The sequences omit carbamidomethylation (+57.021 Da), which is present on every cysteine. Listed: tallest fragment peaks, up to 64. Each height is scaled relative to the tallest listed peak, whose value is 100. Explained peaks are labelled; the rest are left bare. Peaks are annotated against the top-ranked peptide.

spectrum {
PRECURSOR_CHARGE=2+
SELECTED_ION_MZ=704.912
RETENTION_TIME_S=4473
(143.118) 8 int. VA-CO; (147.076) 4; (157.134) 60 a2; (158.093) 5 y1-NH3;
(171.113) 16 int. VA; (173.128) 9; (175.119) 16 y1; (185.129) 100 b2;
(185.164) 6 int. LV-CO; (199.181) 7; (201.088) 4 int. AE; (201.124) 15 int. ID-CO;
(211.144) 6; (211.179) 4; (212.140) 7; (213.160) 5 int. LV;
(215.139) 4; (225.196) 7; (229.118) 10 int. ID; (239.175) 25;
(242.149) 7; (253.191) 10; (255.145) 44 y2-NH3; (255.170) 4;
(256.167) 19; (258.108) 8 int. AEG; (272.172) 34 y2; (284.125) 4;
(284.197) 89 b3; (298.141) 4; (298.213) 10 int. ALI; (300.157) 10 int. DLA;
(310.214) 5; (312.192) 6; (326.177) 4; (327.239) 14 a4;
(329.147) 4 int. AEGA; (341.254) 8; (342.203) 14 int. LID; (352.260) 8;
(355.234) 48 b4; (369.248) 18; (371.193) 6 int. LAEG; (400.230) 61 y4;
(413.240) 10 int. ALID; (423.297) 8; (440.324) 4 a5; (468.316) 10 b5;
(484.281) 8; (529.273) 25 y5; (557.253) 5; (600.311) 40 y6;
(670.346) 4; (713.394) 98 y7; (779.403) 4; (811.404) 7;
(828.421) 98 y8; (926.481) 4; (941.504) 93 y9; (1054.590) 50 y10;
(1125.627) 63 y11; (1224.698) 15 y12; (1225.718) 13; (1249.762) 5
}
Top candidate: ALVALIDLAEGAPR
Estimated confidence: 0.99
Elemental formula: C63H109N17O19
Matched intensity: 83%
Backbone bonds with an ion: 11 of 13
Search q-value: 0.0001
Protein's organism: Madurella mycetomatis

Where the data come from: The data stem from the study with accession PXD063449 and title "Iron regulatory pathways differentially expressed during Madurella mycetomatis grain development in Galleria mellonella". The sample was obtained from Madurella mycetomatis. Sample conditions: strain: MM55; material: mycelia; treatment: iron limitation; time: 7 days; medium: iron-deplete yeast nitrogen base with glucose and glutamine, pH 6.5; extract: SDS lysate, FASP tryptic digest. The protein sample was treated with trypsin for digestion. Fragmentation was carried out by HCD, with Q Exactive as the instrument.